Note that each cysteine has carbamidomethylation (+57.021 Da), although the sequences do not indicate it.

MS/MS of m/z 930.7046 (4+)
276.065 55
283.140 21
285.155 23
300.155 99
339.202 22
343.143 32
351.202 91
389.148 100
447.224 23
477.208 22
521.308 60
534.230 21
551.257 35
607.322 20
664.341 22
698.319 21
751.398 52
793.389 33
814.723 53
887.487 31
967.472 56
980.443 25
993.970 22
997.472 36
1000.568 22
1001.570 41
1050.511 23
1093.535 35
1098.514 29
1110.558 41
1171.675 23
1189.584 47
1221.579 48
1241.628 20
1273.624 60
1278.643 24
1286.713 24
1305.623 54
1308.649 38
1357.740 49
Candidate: GELFGPNGPQLPAPNMLM(+15.99)M(+15.99)DRIPLMSETEGLFGK
Probability correct: 90%
Competing matches: none in contention
Elemental formula: C163H259N41O50S4; Error: +0.7 ppm; Bonds covered: 13 of 33; Residues whose order the peaks leave open: G1-L3, G5-Q10, P12-A13, P14-M16, M18-I22, P23-L24, S26-E27, T28-E29, G30-L31, F32-K34
Fragment annotation: [(300.155, "b3"), (351.202, "y3"), (1273.624, "y23-CH4SO(2+)"), (521.308, "y5"), (967.472, "y9"), (1305.623, "y23(2+)"), (814.723, "y21(3+)"), (751.398, "y7"), (1221.579, "y21(2+)"), (1189.584, "y21-CH4SO(2+)"), (1110.558, "b11"), (1308.649, "y12"), (997.472, "b10"), (1093.535, "b11-NH3"), (343.143, "int(PNM)"), (1098.514, "y10"), (980.443, "b10-NH3"), (1278.643, "b13"), (1050.511, "y18(2+)"), (447.224, "b4"), (993.970, "y17(2+)"), (339.202, "int(PQL)"), (283.140, "int(GPQ)"), (698.319, "b7-NH3"), (607.322, "int(PNGPQL)")]

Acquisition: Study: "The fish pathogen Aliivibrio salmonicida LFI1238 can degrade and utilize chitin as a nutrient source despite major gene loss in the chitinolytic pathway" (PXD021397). The material is from Aliivibrio salmonicida LFI1238. The sample: strain: LFI1238; medium: minimal medium with 1% beta-chitin as sole carbon source; time: mid-exponential phase. Protease used: trypsin. Peptides were fragmented with HCD and the spectra were recorded on Q Exactive.